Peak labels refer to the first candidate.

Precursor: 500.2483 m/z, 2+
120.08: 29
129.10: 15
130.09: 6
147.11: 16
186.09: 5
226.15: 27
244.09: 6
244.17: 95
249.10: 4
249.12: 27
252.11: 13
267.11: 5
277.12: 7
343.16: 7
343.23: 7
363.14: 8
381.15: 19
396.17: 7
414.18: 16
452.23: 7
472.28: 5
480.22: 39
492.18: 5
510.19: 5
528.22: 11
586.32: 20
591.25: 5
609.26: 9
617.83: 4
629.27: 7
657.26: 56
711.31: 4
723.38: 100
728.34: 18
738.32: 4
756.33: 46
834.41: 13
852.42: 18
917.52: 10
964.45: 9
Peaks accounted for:
- 147.11: y1 +K
- 244.17: y2 +P
- 343.23: y3 +V
- 472.28: y4 +E
- 586.32: y5 +N
- 723.38: y6 +H
- 852.42: y7 +E
- 277.12: b2 +FE
- 414.18: b3 +H
- 528.22: b4 +N
- 657.26: b5 +E
- 756.33: b6 +V
- 129.10: y1-H2O
- 130.09: y1-NH3
- 226.15: y2-H2O
- 834.41: y7-H2O
- 396.17: b3-H2O
- 738.32: b6-H2O
- 249.12: a2
- 629.27: a5
- 728.34: a6
- 244.09: internal NE
- 249.10: internal EH-H2O
- 252.11: internal HN
- 267.11: internal EH
- 343.16: internal NEV
- 363.14: internal EHN-H2O
- 381.15: internal EHN
- 480.22: internal HNEV
- 510.19: internal EHNE
- 120.08: F immonium
Leading candidate: FEHNEVPK
Conf.: 0.99
Modifications: none | Elemental formula: C45H66N12O14 | Precursor mass error: -0.1 ppm | Observed mass: 998.482 Da | Order taken from the database: none

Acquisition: The sample was taken from Staphylococcus aureus. The sample: extract: insoluble protein fraction, trypsin digest. Proteins were subjected to digestion with trypsin. Instrument | Q Exactive.